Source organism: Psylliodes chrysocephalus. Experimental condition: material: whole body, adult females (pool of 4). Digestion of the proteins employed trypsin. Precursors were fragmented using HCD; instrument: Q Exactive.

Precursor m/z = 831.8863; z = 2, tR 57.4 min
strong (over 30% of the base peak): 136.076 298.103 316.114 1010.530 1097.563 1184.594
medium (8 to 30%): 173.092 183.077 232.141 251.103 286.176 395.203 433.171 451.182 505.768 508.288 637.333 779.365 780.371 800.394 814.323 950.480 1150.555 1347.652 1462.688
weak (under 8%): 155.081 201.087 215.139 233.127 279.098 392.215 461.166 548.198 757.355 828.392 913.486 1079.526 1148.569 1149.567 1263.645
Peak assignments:
1010.530 → y8
1184.594 → y10
136.076 → immonium Y
1097.563 → y9
298.103 → b3-H2O
316.114 → b3
800.394 → y6
395.203 → y3
251.103 → int(YS)
637.333 → y5
508.288 → y4
183.077 → b2-H2O
1347.652 → y11
173.092 → a2
232.141 → y2
1462.688 → y12
505.768 → y8^2+
461.166 → b4-H2O
548.198 → b5-H2O
279.098 → int(DY)
201.087 → b2
913.486 → y7
Putative peptide: EADYSSPLYEIYGR (0.99)
Modifications: none | Theoretical neutral mass: 1661.7573 Da | Bond coverage: 11 of 13
Likely co-fragmented peptide: VMHEMGEPYSQMELASFMSASK [z=3] - y4 392.215, y7 757.355, b7 814.323, y8 828.392